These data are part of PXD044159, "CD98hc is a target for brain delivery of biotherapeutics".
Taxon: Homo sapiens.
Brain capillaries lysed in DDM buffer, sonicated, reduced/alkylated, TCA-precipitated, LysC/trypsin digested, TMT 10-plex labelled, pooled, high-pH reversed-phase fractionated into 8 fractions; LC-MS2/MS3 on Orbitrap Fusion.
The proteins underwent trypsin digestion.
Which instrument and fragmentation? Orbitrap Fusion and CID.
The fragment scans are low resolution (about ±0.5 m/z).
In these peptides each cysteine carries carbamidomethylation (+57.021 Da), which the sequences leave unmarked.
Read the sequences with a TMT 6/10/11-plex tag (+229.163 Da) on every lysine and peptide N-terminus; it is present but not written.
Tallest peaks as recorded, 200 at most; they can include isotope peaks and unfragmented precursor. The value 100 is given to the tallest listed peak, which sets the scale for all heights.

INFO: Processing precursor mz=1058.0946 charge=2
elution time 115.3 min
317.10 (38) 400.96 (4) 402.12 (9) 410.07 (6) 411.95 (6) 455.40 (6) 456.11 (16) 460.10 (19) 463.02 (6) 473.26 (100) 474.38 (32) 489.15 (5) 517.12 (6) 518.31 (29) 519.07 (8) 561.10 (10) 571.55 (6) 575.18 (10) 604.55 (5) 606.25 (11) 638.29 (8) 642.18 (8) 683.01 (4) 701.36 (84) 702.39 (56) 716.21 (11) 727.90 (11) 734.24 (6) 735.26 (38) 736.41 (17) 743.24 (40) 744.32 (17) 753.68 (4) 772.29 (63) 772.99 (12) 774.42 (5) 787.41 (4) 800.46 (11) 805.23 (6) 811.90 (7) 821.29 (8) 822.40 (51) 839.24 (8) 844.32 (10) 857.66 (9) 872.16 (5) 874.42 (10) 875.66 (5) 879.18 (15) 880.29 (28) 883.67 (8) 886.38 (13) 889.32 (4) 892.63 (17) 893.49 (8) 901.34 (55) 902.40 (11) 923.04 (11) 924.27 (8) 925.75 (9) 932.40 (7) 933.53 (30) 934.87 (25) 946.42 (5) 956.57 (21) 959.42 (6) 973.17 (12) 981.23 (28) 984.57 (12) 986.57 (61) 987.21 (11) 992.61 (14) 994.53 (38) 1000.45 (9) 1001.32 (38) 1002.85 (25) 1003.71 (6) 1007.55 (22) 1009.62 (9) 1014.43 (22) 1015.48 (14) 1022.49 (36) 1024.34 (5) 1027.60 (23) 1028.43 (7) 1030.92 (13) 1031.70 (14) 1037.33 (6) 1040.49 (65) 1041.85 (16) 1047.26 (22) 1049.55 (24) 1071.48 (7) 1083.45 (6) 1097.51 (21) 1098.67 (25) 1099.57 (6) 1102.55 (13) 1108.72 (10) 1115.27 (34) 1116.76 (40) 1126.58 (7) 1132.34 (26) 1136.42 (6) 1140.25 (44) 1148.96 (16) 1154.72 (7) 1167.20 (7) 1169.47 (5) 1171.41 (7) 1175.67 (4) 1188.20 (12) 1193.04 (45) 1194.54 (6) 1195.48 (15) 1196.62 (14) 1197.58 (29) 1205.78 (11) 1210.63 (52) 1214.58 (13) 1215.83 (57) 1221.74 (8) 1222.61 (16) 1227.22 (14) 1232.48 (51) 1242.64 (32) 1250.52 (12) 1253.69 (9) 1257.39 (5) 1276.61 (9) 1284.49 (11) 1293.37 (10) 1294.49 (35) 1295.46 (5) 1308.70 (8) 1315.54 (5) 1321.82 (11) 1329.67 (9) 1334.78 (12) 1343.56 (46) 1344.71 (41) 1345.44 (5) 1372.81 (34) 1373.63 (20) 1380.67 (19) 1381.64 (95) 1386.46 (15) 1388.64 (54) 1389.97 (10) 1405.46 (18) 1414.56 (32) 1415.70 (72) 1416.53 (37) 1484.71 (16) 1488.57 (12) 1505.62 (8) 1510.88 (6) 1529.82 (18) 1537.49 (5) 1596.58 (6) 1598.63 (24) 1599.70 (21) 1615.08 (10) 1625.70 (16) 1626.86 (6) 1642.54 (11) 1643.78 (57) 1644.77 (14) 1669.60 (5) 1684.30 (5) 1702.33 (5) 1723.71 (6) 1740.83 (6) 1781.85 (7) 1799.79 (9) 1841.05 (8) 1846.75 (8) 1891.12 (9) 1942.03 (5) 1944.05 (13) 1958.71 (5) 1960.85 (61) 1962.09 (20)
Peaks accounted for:
473.26  y2 +PK
701.36  y4 +PM
772.29  y5 +A
1000.45  y7 +VE
1372.81  y11
1598.63  y13 +PE
317.10  b1 +S
517.12  b3 +LS
743.24  b5 +PE
1014.43  b8 +GTL
1343.56  b11 +TVE
1414.56  b12 +A
1083.45  y8-H2O
1197.58  y9-NH3
1781.85  y15-NH3
1097.51  b9-H2O
402.12  a2
489.15  a3
901.34  y6 or b7
1214.58  y9 or b10
474.38  y2 isotope
744.32  b5 isotope
1015.48  b8 isotope
1344.71  b11 isotope
1373.63  y11 isotope
1599.70  y13 isotope
Peptide candidates:
1. SLSPEGTLTVEAPMPK - 0.99
Theoretical neutral mass: 2114.1699 Da
Error: +2.2 ppm
Matched intensity: 23%
Cleavages seen: 8 of 15
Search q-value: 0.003
From protein: Heat shock protein beta-1 (HSPB1, P04792)
Observed mass: 2114.175 Da
Cleavage: one end was not made by the enzyme